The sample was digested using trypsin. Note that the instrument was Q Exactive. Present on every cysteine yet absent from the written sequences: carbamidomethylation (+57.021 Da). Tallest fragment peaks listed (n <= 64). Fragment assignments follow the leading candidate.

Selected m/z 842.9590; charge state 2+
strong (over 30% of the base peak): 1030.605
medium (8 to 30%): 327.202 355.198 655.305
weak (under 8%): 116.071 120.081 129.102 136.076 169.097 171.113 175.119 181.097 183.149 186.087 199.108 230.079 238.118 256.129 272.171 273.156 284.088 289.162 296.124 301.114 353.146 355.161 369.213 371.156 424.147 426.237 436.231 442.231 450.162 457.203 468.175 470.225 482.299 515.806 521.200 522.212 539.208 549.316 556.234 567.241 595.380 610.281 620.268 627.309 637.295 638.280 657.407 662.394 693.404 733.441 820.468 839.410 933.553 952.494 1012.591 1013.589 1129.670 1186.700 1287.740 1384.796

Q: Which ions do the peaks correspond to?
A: 175.12: y1+ +R | 289.16: y3+ +GG | 436.23: y4+ +F | 549.32: y5+ +I | 662.39: y6+ +L | 733.44: y7+ +A | 820.47: y8+ +S | 933.55: y9+ +I | 1030.61: y10+ +P | 515.81: y10++ | 1129.67: y11+ +V | 1186.70: y12+ +G | 1287.74: y13+ +T | 1384.80: y14+ +P | 186.09: b2+ +AN | 301.11: b3+ +D | 556.23: b6+ +PTG | 655.31: b7+ +V | 1012.59: y10-H2O+ | 284.09: b3-NH3+ | 539.21: b6-NH3+ | 637.30: b7-H2O+ | 638.28: b7-NH3+ | 627.31: a7+ | 171.11: int PT-CO | 181.10: int PT-H2O | 199.11: int PT | 230.08: int ND | 238.12: int PTG-H2O | 256.13: int PTG | 355.20: int PTGV | 369.21: int PISA | 371.16: int DPTG | 482.30: int PISAL | 595.38: int PISALI | 120.08: F immonium | 1013.59: y10-H2O+ M+1

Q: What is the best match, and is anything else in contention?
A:
1. ANDPTGVPISALIFGGR [0.99]

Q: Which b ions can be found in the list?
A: b2, b3, b6 and b7.

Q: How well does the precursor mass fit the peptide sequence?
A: Compared with the calculated m/z (842.9545), the error amounts to +5.4 ppm.